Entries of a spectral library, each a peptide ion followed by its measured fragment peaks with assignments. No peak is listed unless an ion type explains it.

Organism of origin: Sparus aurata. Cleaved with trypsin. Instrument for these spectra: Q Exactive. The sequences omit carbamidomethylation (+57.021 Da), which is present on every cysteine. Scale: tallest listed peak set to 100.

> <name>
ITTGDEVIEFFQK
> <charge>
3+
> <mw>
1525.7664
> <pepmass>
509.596
811.431 / 53.6 = y6, 698.348 / 76.0 = y5,
569.306 / 42.0 = y4, 422.238 / 33.0 = y3,
276.134 / 17.6 = internal FQ, 258.144 / 20.5 = y2-NH3,
243.133 / 17.7 = internal IE, 215.139 / 31.6 = b2,
147.112 / 24.0 = y1, 130.086 / 23.3 = y1-NH3,
129.102 / 23.3 = y1-H2O, 120.081 / 100.0 = Imm-F
//
Conf.: 99%

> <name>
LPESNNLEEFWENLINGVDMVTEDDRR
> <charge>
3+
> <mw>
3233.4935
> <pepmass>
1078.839
1512.685 / 39.3 = y25++, 1503.681 / 26.9 = y25-H2O++,
1448.159 / 77.5 = y24++, 1404.653 / 27.7 = y23++,
1389.612 / 25.5 = y12-NH3, 1347.617 / 35.7 = y22++,
1290.602 / 40.6 = y21++, 1234.559 / 100.0 = y20++ isotope,
1234.062 / 48.1 = y20++, 1169.536 / 30.0 = y19++,
1105.031 / 23.3 = y18++, 873.923 / 23.5 = y15++,
768.384 / 25.6 = b7, 703.817 / 24.6 = y12++,
673.280 / 19.8 = y5-NH3, 655.304 / 25.6 = b6,
647.298 / 25.6 = y11++ isotope, 646.800 / 20.1 = y11++,
638.277 / 24.6 = b6-NH3, 568.752 / 32.7 = y9++,
542.221 / 20.9 = internal PESNN, 511.239 / 56.8 = y8++,
446.247 / 34.2 = y3, 340.186 / 22.7 = b3,
331.220 / 92.5 = y2, 314.135 / 29.8 = internal PES,
227.102 / 83.6 = internal PE
//
Conf.: 99%

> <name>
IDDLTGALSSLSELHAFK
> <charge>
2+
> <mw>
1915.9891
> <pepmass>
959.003
1460.771 / 47.4 = y14, 1359.724 / 54.6 = y13,
1231.668 / 71.1 = y11, 1118.585 / 100.0 = y10,
1031.551 / 41.6 = y9, 831.433 / 38.9 = y7,
686.335 / 23.7 = b7, 502.277 / 38.3 = y4,
344.144 / 78.3 = b3, 294.181 / 24.3 = y2,
242.150 / 21.2 = internal GAL, 229.118 / 33.3 = b2,
201.123 / 26.3 = a2, 147.112 / 16.7 = y1
//
Conf.: 99%

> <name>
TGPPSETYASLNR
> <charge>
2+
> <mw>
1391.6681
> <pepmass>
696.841
1137.552 / 60.1 = y10, 1040.494 / 20.1 = y9,
953.464 / 22.5 = y8, 824.424 / 18.7 = y7,
617.806 / 100.0 = y11++, 608.796 / 13.7 = y11-H2O++,
569.282 / 12.7 = y10++, 489.278 / 11.9 = y4,
440.216 / 11.2 = b5, 282.143 / 10.8 = internal PPS
//
Conf.: 99%